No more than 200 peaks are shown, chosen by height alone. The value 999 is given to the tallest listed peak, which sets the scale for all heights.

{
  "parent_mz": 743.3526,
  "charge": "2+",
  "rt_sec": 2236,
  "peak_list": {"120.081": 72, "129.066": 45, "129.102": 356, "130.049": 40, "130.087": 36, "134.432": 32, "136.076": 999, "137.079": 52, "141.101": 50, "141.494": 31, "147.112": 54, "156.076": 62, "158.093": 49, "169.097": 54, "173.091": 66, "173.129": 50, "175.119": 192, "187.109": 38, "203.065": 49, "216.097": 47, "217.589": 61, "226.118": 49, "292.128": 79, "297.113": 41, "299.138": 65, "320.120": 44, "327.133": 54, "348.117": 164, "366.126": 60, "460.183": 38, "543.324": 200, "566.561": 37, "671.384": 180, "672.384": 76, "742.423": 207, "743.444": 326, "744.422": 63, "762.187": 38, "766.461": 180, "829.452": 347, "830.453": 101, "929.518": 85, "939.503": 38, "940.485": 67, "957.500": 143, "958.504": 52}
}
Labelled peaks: 136.076 is Y immonium; 829.452 is y9; 543.324 is y5; 175.119 is y1; 671.384 is y7; 348.117 is b3-H2O; 957.500 is y10; 830.453 is y9 isotope; 292.128 is int YQ; 672.384 is y7 isotope; 940.485 is y10-NH3; 173.091 is int TA; 299.138 is int YY-CO; 366.126 is b3; 327.133 is int YY; 169.097 is int AP; 958.504 is y10 isotope; 137.079 is Y immonium isotope; 141.101 is int AP-CO; 226.118 is int GAP; 203.065 is b2; 158.093 is y1-NH3; 216.097 is int QS; 129.066 is int AG; 939.503 is y10-H2O
Hits:
1. DSYYQSAGAPVTAR: 0.99
PTMs: none
Formula: C64H96N18O23
Share of listed intensity explained: 63%
Bonds covered: 7 of 13
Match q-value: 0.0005
Precursor neutral mass: 1484.691 Da

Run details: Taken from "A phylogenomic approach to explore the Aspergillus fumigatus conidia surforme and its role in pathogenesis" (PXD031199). Recorded for this sample: material: conidial surface peptides (trypsin shaving); medium: potato dextrose agar. The proteins underwent trypsin digestion. MS instrument: Q Exactive HF.